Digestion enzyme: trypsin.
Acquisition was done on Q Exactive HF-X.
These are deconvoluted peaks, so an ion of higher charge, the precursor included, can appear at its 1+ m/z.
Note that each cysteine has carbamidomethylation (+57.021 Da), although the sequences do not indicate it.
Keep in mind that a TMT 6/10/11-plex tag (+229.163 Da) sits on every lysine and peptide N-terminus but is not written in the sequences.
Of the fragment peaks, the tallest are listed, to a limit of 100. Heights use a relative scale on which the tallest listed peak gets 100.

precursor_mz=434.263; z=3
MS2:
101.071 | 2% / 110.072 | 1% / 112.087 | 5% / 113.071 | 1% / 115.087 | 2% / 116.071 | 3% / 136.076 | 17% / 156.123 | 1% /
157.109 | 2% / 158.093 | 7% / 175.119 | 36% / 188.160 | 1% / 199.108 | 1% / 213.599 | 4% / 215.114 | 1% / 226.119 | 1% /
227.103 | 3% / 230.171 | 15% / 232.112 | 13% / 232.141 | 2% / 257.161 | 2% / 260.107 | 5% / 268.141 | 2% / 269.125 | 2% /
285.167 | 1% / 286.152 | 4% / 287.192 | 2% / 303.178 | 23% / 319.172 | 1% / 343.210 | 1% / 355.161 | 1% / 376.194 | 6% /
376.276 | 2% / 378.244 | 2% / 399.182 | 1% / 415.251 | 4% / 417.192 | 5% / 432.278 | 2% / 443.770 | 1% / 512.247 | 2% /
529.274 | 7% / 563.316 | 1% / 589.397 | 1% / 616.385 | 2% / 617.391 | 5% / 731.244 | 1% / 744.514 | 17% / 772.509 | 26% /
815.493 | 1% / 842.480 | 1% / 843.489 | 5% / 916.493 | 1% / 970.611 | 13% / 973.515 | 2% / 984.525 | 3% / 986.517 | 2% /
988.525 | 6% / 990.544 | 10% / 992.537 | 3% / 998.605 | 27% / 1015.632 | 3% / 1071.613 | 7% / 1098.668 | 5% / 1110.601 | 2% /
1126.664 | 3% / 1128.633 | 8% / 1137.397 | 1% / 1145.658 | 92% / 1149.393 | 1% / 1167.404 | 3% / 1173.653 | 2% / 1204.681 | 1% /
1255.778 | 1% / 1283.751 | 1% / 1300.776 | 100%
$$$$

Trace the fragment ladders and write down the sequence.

With a charge of 3+, the precursor at m/z 434.263 amounts to 1299.767 Da as a neutral molecule.

We read the y series from the C-terminus, starting from water plus a proton (19.018):
y1 175.119: +156.101 = R
y2 303.178: +128.059 = Q
y4 529.274: +226.096 = a gap, perhaps E + P
Remainder from the last y ion to MH+: 771.50 = a gap (residues unknown)

For the b series, read from the N-terminus and start from a proton (1.007):
b1 287.192: +286.185 = G with the terminal +229.16
b2 415.251: +128.059 = Q
b3 772.509: +357.258 = K(+229.16)
b5 998.605: +226.096 = a gap, perhaps E + P
b6 1126.664: +128.059 = Q
From the last b ion to the whole peptide (MH+ - H2O): 156.10 = R

The steps fix GQK[gap 226.096]QR, where a mass stands for residues that they leave open.

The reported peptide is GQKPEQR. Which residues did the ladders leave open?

226.096 = PE (calculated 226.095)
Peptide mass: 1299.766 Da (calculated).

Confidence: fairly high, 95%
Matched peaks:
* 175.119 = y1
* 303.178 = y2
* 529.274 = y4
* 443.770 = y5++
* 287.192 = b1
* 415.251 = b2
* 772.509 = b3
* 998.605 = b5
* 1126.664 = b6
* 157.109 = y1-H2O
* 158.093 = y1-NH3
* 285.167 = y2-H2O
* 286.152 = y2-NH3
* 512.247 = y4-NH3
* 378.244 = b3-NH3++
* 744.514 = a3
* 970.611 = a5
* 1098.668 = a6
* 1300.776 = precursor
* 355.161 = internal-PEQ
* 101.071 = Imm-Q
* 112.087 = Imm-R-NH3
* 230.171 = intact tag